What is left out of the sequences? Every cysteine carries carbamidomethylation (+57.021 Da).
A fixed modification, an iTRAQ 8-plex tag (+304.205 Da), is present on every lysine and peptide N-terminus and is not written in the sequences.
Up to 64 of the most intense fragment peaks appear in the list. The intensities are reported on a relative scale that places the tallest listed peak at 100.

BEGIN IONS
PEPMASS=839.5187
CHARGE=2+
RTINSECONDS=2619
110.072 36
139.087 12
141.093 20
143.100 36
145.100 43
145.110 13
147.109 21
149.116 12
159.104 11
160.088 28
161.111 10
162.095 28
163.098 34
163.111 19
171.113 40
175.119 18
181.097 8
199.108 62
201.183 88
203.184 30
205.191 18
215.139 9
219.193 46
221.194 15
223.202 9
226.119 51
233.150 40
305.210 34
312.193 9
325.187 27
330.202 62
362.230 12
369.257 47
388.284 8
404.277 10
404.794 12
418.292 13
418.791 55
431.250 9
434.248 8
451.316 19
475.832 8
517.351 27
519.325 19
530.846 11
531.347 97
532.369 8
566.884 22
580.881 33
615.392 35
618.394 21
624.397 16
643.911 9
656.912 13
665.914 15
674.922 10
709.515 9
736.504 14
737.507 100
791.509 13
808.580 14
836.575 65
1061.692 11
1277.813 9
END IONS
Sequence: KVPQVSTPTL
Estimated probability: 99%
Other possibilities: n/a
Modifications: only the fixed ones
Elemental formula: C62[13C]14H132N18[15N]2O21
Theoretical neutral mass: 1677.0286 Da
Mass error: -3.4 ppm
Matched intensity: 30%
Backbone bonds with an ion: 7 of 9
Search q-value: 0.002
Marked peaks: b1 737.507; b2 836.575; y3 330.202; y2 233.150; b6-18^2+ 615.392; intact tag 305.210; b5^2+ 580.881; int. VPQ 325.187; b6^2+ 624.397; b7-18^2+ 665.914; a2 808.580; b4 1061.692; b7^2+ 674.922; y4 431.250; y3-18 312.193; a1 709.515; y2-18 215.139

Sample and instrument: The sample was prepared from Homo sapiens. Experimental condition: material: uterosacral ligament connective tissue. Peptides were produced with trypsin as the protease. The mass spectrometer used for acquisition was Q Exactive.